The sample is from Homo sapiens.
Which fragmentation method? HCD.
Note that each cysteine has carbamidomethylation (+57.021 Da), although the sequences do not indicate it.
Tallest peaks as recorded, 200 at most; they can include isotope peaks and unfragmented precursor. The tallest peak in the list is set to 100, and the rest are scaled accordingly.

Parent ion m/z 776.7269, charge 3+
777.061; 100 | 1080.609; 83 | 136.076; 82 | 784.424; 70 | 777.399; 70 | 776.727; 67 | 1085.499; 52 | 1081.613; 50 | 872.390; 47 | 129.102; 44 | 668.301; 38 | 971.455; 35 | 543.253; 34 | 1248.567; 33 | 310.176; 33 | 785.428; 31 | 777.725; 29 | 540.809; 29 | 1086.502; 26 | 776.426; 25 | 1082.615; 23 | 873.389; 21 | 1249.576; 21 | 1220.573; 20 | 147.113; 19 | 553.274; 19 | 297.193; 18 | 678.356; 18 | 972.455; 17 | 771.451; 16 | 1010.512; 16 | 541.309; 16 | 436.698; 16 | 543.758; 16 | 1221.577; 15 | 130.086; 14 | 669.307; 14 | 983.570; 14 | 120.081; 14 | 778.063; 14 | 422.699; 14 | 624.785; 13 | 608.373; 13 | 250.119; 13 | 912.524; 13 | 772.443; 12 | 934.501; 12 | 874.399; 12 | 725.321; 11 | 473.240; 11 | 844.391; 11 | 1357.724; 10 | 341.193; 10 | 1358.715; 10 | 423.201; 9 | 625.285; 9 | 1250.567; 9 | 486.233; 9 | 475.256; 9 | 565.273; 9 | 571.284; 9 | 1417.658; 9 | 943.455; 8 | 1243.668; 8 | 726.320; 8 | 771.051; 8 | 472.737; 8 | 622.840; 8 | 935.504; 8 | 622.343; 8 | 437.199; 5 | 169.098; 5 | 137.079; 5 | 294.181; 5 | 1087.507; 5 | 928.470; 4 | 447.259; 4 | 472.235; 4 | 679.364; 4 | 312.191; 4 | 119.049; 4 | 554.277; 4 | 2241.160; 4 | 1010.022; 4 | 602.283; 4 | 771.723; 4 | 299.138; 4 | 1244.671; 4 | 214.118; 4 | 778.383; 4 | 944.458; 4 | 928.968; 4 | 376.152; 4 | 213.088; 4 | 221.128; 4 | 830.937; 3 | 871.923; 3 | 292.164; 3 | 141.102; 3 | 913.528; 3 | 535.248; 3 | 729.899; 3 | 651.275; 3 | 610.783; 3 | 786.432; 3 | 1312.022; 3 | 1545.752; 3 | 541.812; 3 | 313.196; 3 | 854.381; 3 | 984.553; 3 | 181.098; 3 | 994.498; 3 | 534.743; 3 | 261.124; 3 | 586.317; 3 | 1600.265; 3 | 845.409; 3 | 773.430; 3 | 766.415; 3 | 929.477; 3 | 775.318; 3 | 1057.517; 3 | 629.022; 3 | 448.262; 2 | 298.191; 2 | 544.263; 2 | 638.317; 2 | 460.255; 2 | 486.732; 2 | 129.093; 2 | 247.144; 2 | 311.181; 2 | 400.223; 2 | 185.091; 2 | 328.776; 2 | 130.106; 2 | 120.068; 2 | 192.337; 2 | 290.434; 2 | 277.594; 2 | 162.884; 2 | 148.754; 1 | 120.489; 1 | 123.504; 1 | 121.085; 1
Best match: PSRPDN[+0.9840]GFVNYPAKPTLYYK
Certainty: secure, 99%
Not ruled out: none
Intensity explained: 81%
Backbone bonds with an ion: 16 of 19
Order taken from the database: P1-S2, P4-D5, P15-T16
Fragment ions: y1 +K at 147.113, y2 +Y at 310.176, y3 +Y at 473.240, y4 +L at 586.317, y6 +PT at 784.424, y7 +K at 912.524, y8 +A at 983.570, y9 +P at 1080.609, y9++ at 540.809, y10 +Y at 1243.668, y10++ at 622.343, y11 +N at 1357.724, y14++ +GFV at 830.937, y17++ +PDN[+0.9840] at 994.498, b2 +PS at 185.091, b3 +R at 341.193, b5 +PD at 553.274, b6 +N[+0.9840] at 668.301, b7 +G at 725.321, b8 +F at 872.390, b8++ at 436.698, b9 +V at 971.455, b9++ at 486.233, b10 +N at 1085.499, b10++ at 543.253, b11 +Y at 1248.567, b11++ at 624.785, b16++ at 871.923, b17++ +L at 928.470, y1-H2O at 129.102, y1-NH3 at 130.086, y2-H2O at 292.164, y6-H2O at 766.415, b6-NH3 at 651.275, b8-H2O at 854.381, b10-NH3++ at 534.743, a8 at 844.391, a11 at 1220.573, p-NH3+++ at 771.051, p+++ at 776.727, int PA-CO at 141.102, int PA at 169.098, int PD at 213.088, int VN at 214.118, int FV at 247.144, int YP at 261.124, int PTL-H2O at 294.181, int PAK at 297.193, int PTL at 312.191, int YPAK at 460.255, int PTLY at 475.256, int PAKPTL at 608.373, int PTLYY at 638.317, imm. F at 120.081, imm. Y at 136.076, imm. F isotope at 121.085, y1-H2O isotope at 130.106, imm. Y isotope at 137.079, y2 isotope at 311.181, b8++ isotope at 437.199, b9++ isotope at 486.732, b10-NH3++ isotope at 535.248, y9++ isotope at 541.309, y9++ 2nd isotope at 541.812, b10++ isotope at 543.758, b10++ 2nd isotope at 544.263, b5 isotope at 554.277, y10++ isotope at 622.840, b11++ isotope at 625.285, b6 isotope at 669.307, b7 isotope at 726.320, p+++ isotope at 777.061, p+++ 2nd isotope at 777.399, y6 isotope at 785.428, y6 2nd isotope at 786.432, b8 isotope at 873.389, b8 2nd isotope at 874.399, y7 isotope at 913.528, b17++ isotope at 928.968, b17++ 2nd isotope at 929.477, b9 isotope at 972.455, y9 isotope at 1081.613, y9 2nd isotope at 1082.615, b10 isotope at 1086.502, b10 2nd isotope at 1087.507, a11 isotope at 1221.577, y10 isotope at 1244.671, b11 isotope at 1249.576